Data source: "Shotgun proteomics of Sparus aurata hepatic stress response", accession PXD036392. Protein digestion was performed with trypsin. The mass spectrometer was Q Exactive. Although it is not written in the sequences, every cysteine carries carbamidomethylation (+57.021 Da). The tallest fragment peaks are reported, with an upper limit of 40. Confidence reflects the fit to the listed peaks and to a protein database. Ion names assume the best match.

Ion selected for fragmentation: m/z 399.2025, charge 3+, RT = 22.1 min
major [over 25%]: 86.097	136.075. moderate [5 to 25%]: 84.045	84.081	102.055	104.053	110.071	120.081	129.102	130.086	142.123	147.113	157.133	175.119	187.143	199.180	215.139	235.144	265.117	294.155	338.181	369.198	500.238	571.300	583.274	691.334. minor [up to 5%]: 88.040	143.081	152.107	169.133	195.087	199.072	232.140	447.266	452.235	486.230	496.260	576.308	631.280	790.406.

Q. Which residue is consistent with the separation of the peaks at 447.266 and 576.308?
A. A gap of 129.042 fits glutamate (E), residue mass 129.043.

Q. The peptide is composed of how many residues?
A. The peptide is 10 residues long.

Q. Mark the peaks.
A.
- imm(L/I), 86.097
- imm(Y), 136.075
- imm(K-NH3), 84.081
- y1-H2O, 129.102
- y1-NH3, 130.086
- y1, 147.113
- y6, 691.334
- imm(E-H2O), 84.045
- a2, 215.139
- imm(E), 102.055
- y4, 447.266
- y5, 576.308
- y7, 790.406
- imm(D), 88.040

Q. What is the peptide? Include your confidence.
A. IEYVDESGRK 99%

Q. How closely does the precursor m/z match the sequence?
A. Calculated m/z 399.2033 implies an error of -2.0 ppm.

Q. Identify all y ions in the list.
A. y1, y4, y5, y6 and y7.

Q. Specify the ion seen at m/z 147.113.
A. m/z 147.113 is y1: the last residue (K), charge 1+.

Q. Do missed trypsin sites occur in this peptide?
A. Cleavage was missed after R9, for a total of 1.